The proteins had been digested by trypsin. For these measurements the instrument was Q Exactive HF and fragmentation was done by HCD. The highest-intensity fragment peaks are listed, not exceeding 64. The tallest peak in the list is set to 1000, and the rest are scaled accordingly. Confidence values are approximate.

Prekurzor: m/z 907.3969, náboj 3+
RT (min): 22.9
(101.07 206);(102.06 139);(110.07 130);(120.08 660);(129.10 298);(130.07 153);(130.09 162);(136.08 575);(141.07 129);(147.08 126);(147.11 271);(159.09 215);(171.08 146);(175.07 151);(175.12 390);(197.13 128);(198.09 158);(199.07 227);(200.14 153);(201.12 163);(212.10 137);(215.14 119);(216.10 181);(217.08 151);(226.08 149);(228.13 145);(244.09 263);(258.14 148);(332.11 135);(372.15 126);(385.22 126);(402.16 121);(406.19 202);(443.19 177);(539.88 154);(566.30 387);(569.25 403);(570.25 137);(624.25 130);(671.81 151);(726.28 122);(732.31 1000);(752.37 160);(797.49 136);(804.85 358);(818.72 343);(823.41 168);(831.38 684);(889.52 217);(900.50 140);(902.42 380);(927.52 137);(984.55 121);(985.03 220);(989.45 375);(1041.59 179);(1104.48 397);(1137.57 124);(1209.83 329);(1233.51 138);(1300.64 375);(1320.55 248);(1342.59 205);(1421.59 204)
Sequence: SSSTAYM[Oxidation]QLNSLTSEDSAVYYC[Carbamidomethyl]AR - 99%
PTMs: oxidation on M7 and carbamidomethylation on C22; Chemical formula: C113H174N30O44S2; Mass error: -1.9 ppm; Explained intensity: 41%; Backbone bonds with an ion: 11 of 23; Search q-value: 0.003
Assigned peaks:
(101.07 206) = imm. Q;(102.06 139) = imm. E;(110.07 130) = unknown;(120.08 660) = unknown;(129.10 298) = unknown;(130.07 153) = unknown;(130.09 162) = unknown;(136.08 575) = imm. Y;(141.07 129) = unknown;(147.08 126) = a2;(147.11 271) = unknown;(159.09 215) = unknown;(171.08 146) = unknown;(175.07 151) = b2;(175.12 390) = y1;(197.13 128) = unknown;(198.09 158) = unknown;(199.07 227) = unknown;(200.14 153) = unknown;(201.12 163) = unknown;(212.10 137) = unknown;(215.14 119) = unknown;(216.10 181) = unknown;(217.08 151) = unknown;(226.08 149) = unknown;(228.13 145) = unknown;(244.09 263) = b3-H2O;(258.14 148) = internal-SAV;(332.11 135) = internal-SED;(372.15 126) = unknown;(385.22 126) = unknown;(402.16 121) = unknown;(406.19 202) = y3;(443.19 177) = unknown;(539.88 154) = unknown;(566.30 387) = unknown;(569.25 403) = y4;(570.25 137) = unknown;(624.25 130) = unknown;(671.81 151) = unknown;(726.28 122) = b7-H2O;(732.31 1000) = y5;(752.37 160) = unknown;(797.49 136) = unknown;(804.85 358) = unknown;(818.72 343) = unknown;(823.41 168) = unknown;(831.38 684) = y6;(889.52 217) = unknown;(900.50 140) = unknown;(902.42 380) = y7;(927.52 137) = unknown;(984.55 121) = unknown;(985.03 220) = unknown;(989.45 375) = y8;(1041.59 179) = unknown;(1104.48 397) = y9;(1137.57 124) = unknown;(1209.83 329) = unknown;(1233.51 138) = unknown;(1300.64 375) = unknown;(1320.55 248) = y11;(1342.59 205) = unknown;(1421.59 204) = y12
Likely interfering peptide: ASENIYSNLAWYQQK, 2+, precursor 907.94. Ions: y1 (147.11) | b4 (402.16) | y4 (566.30) | y5 (752.37) | y6 (823.41) | y9 (1137.57) | y10 (1300.64)